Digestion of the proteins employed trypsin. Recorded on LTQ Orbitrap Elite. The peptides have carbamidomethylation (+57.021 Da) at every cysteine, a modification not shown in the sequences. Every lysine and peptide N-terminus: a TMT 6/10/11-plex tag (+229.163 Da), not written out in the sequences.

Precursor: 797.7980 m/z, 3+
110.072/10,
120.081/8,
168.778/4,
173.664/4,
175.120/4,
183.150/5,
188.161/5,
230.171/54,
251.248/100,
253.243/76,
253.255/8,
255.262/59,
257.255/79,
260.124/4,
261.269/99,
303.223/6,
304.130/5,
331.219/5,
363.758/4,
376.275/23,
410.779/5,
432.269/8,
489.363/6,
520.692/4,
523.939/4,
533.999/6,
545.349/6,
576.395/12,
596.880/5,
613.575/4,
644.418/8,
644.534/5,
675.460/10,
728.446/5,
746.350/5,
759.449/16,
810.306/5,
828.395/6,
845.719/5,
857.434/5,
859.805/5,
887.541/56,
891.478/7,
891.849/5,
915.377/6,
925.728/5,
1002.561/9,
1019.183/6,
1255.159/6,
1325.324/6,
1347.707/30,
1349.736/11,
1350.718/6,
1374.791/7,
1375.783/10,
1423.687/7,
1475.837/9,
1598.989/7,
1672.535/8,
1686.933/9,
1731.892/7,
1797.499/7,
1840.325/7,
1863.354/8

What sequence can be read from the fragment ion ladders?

Precursor m/z 797.7980 at 3+ works out to 2390.372 Da neutral mass.

y ladder, starting at 19.018 for water plus a proton, read from the C-terminus:
y1 376.275: +357.257 = K(+229.16)
y2 489.363: +113.088 = L/I
y3 576.395: +87.032 = S
y4 675.460: +99.065 = V
y6 887.541: +212.081 = a gap that may be D + P (this step gives no order)
y7 1002.561: +115.020 = D
The last y ion falls 1388.82 short of MH+, which corresponds to residues left unassigned

b series read N-terminus first; origin at a proton (1.007):
b1 331.219: +330.212 = T with the terminal +229.16
b2 432.269: +101.050 = T
b3 545.349: +113.080 = L/I
b4 644.418: +99.069 = V
b5 759.449: +115.031 = D

Given the precursor mass, the b ion at 759.449 and the y ion at 1002.561 break bonds that are 630.38 apart: residues left unassigned

Together the steps give TTLVD<630.38>D<212.081>VSLK, with each open stretch written as its mass. L = Leu or Ile.

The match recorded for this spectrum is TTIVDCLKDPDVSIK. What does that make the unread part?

630.38: C[+57.0215]LK[+229.1629], 630.373 by calculation
212.081: PD, 212.080 by calculation
The peptide's calculated mass is 2390.370 Da.

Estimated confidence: confident
Identified fragments: 230.171: whole tag, 303.223: a1, 331.219: b1, 376.275: y1, 432.269: b2, 489.363: y2, 545.349: b3, 576.395: y3, 644.418: b4, 675.460: y4, 728.446: y9-NH3^2+, 759.449: b5, 887.541: y6, 1002.561: y7